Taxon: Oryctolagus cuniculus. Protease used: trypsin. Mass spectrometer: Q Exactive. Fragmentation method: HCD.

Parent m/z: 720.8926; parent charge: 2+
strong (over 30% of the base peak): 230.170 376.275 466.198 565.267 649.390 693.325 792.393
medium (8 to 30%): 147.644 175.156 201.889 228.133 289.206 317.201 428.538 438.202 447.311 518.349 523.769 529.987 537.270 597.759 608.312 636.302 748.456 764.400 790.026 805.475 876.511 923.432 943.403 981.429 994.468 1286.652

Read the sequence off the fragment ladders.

The precursor appears at m/z 720.8926 with charge 2+; its neutral mass is 1439.771 Da.

The y-ion series, read from the C-terminus, with a start of 19.018 (water plus a proton):
y1 376.275: +357.257 = K(+229.16)
y2 447.311: +71.036 = A
y3 518.349: +71.038 = A
y4 649.390: +131.041 = M
y5 748.456: +99.066 = V
y6 805.475: +57.019 = G
y7 876.511: +71.036 = A
Whole peptide (MH+) minus the last y ion: 564.27 = a gap, not read here

b ladder, starting at 1.007 for a proton, read from the N-terminus:
b1 317.201: +316.194 = S with the terminal +229.16
b2 466.198: +148.997 = C(+45.99)
b3 565.267: +99.069 = V
b4 636.302: +71.035 = A
b5 693.325: +57.023 = G
b6 792.393: +99.068 = V
b7 923.432: +131.039 = M
b8 994.468: +71.036 = A
Last b -> MH+ - H2O (whole peptide): 428.30 = tentatively A + K(+229.16), order unknown

The peptide in the match is [+229.1629]-SC[+45.9877]VAGVMAAK[+229.1629], at 1439.770 Da by calculation.

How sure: 99%
Ion assignments:
- 230.170: cleaved tag
- 376.275: y(1)
- 693.325: b(5)
- 792.393: b(6)
- 565.267: b(3)
- 649.390: y(4)
- 466.198: b(2)
- 923.432: b(7)
- 317.201: b(1)
- 518.349: y(3)
- 636.302: b(4)
- 447.311: y(2)
- 876.511: y(7)
- 537.270: a(3)
- 994.468: b(8)
- 764.400: a(6)
- 805.475: y(6)
- 289.206: a(1)
- 748.456: y(5)
- 228.133: internal VAG
- 608.312: a(4)
- 438.202: a(2)